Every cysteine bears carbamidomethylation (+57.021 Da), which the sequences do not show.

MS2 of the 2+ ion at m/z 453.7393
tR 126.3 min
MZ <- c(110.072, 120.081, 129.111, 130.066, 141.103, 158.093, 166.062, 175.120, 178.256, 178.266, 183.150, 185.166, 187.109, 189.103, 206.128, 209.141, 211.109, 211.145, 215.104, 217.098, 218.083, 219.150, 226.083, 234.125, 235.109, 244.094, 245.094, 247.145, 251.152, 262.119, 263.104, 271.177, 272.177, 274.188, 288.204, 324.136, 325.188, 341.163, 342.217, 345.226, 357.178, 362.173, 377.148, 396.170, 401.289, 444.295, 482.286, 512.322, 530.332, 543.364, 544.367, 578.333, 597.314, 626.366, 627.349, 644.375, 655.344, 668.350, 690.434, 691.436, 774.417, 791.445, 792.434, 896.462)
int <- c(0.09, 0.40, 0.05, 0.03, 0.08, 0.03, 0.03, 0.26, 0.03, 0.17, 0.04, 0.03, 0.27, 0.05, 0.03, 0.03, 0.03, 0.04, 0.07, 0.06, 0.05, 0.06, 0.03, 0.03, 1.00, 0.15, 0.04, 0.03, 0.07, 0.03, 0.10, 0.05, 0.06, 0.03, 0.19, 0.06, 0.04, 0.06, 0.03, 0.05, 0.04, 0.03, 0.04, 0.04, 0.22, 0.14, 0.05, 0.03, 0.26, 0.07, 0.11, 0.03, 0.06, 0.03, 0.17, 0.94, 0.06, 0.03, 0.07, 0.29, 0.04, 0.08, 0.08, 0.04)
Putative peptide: N(deam)FNEILR
Assignment confidence: confident
Next best: none in contention
Modifications: deamidation on N1
Calculated monoisotopic mass: 905.4607 Da
Share of listed intensity explained: 60%
Bonds covered: 6 of 6
Source protein: Thioredoxin peroxidase (RHE_CH01791, Q2K9A0)
Protein positions: 155-161
Taxon: Rhizobium etli
Peak labels: 120.081 = immonium F | 158.093 = y(1)-NH3 | 175.120 = y(1) | 226.083 = int NE-H2O | 234.125 = int FN-CO | 235.109 = a(2) | 244.094 = int NE | 245.094 = b(2)-H2O | 262.119 = int FN | 263.104 = b(2) | 271.177 = y(2)-NH3 | 288.204 = y(2) | 357.178 = int NEI | 377.148 = b(3) | 401.289 = y(3) | 512.322 = y(4)-H2O | 530.332 = y(4) | 626.366 = y(5)-H2O | 627.349 = y(5)-NH3 | 644.375 = y(5) | 774.417 = y(6)-NH3 | 791.445 = y(6)

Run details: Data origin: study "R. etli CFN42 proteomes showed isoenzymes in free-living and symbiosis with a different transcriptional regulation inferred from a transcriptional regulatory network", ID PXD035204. Sample organism: Rhizobium etli CFN 42. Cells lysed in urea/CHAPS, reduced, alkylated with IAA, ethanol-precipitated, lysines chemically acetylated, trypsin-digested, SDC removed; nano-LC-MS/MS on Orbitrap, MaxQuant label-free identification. Sample details: strain: CFN42; material: bacteroids from root nodules; setting: symbiosis with Phaseolus vulgaris; time: 18 days post-inoculation. The proteins were cleaved with trypsin. For these measurements the instrument was LTQ and fragmentation was done by HCD.